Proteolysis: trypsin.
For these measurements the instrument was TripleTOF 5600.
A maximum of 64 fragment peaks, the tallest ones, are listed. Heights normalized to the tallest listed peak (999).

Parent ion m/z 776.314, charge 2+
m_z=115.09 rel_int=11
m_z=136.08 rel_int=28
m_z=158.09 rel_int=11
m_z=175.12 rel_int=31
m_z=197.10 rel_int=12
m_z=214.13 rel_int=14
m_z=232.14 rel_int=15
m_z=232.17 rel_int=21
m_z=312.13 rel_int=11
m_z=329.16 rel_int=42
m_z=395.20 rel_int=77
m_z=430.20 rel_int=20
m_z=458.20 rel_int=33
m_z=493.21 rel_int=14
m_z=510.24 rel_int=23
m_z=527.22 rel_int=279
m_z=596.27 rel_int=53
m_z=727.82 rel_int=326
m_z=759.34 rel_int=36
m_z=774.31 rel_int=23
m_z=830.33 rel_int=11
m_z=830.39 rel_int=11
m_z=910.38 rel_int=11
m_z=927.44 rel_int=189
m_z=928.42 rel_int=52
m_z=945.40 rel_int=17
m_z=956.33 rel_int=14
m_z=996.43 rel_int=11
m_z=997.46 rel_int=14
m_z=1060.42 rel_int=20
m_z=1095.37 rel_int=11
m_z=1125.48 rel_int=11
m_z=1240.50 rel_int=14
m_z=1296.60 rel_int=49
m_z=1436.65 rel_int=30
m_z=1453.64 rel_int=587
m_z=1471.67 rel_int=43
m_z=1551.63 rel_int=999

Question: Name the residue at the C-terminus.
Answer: R, arginine.

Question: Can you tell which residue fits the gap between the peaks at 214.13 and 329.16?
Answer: The residue matching the gap of 115.03 is aspartate (D), residue mass 115.03.

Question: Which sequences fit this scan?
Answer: GRDES(ph)PAYSNGYR
Estimated probability: 99%
Competing matches: nothing close

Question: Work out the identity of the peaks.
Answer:
| m/z | ion |
|---|---|
| 1551.63 | parent+ |
| 527.22 | b5-H3PO4+ |
| 927.44 | y8+ |
| 395.20 | y3+ |
| 596.27 | y5+ |
| 329.16 | b3+ |
| 759.34 | y6+ |
| 458.20 | b4+ |
| 175.12 | y1+ |
| 136.08 | immonium Y |
| 945.40 | b9-H3PO4+ |
| 214.13 | b2+ |
| 956.33 | b8+ |
| 1240.50 | y11-H3PO4+ |
| 197.10 | b2-NH3+ |
| 158.09 | y1-NH3+ |
| 312.13 | b3-NH3+ |
| 830.39 | y7+ |
| 1125.48 | y10-H3PO4+ |

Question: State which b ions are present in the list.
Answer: b2, b3, b4 and b8.

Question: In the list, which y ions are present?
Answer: y1, y3, y5, y6, y7 and y8.

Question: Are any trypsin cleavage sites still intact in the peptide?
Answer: 1 (after R2).